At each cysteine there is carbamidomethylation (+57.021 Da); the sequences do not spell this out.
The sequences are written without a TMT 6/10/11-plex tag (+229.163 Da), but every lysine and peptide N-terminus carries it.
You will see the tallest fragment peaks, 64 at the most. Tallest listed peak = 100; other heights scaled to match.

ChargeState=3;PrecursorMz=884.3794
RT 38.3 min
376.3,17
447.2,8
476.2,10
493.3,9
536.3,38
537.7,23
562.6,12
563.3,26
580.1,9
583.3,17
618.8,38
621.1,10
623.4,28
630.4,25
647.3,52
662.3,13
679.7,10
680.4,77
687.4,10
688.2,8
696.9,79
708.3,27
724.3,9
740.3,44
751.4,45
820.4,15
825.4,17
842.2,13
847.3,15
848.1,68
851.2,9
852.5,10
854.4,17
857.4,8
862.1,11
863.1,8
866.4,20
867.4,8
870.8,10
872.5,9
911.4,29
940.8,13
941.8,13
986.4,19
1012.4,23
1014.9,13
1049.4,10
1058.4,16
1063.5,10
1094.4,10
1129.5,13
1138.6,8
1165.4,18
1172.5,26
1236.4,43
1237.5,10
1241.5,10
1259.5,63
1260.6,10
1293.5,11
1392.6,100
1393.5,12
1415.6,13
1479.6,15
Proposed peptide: MDPNCSCAAGVSCTCAGSCK - firm, 99%
PTMs: only the fixed ones
Calculated monoisotopic mass: 2650.1142 Da
Error: +0.8 ppm
Matched intensity: 74%
Protein match: Metallothionein-1F (MT1F, P04733)
Protein positions: 1-20
Species: Homo sapiens
Precursor neutral mass: 2650.116 Da
Order not fixed by the main ion series: M1-D2, P3-N4, S6-C7
Assignments: y1 (376.3); y2 (536.3); y3 (623.4); y4 (680.4); y5 (751.4); y6 (911.4); y7 (1012.4); y8 (1172.5); y9 (1259.5); y9(2+) (630.4); y10(2+) (679.7); y11 (1415.6); y11(2+) (708.3); b2 (476.2); b4 (687.4); b5 (847.3); b7 (1094.4); b8 (1165.4); b9 (1236.4); b9(2+) (618.8); b10 (1293.5); b10(2+) (647.3); b11 (1392.6); b11(2+) (696.9); b12 (1479.6); b12(2+) (740.3); b13(2+) (820.4); b14(2+) (870.8); b16(2+) (986.4); b17(2+) (1014.9); b18(2+) (1058.4); b19(2+) (1138.6); y4-H2O (662.3); y6-H2O(2+) (447.2); y9-H2O (1241.5); b18-H2O(2+) (1049.4); b19-H2O(2+) (1129.5); b9 isotope (1237.5); y9 isotope (1260.6); b11 isotope (1393.5)

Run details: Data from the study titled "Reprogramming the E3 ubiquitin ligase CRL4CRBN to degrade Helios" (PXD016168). The sample was taken from Homo sapiens. Conditions of this sample: run type: fraction series; strain: Jurkat; material: cells; health: T-cell acute lymphoblastic leukemia cell line; time: 4 hours; tmt channels: vehicle (DMSO) x3, ALV1 1 µM, ALV2 1 µM; fraction: 4. Enzymatic digestion was performed using trypsin. Spectra from Orbitrap Fusion Lumos, fragmentation method CID. MS2 resolution: low (0.5 m/z tolerance).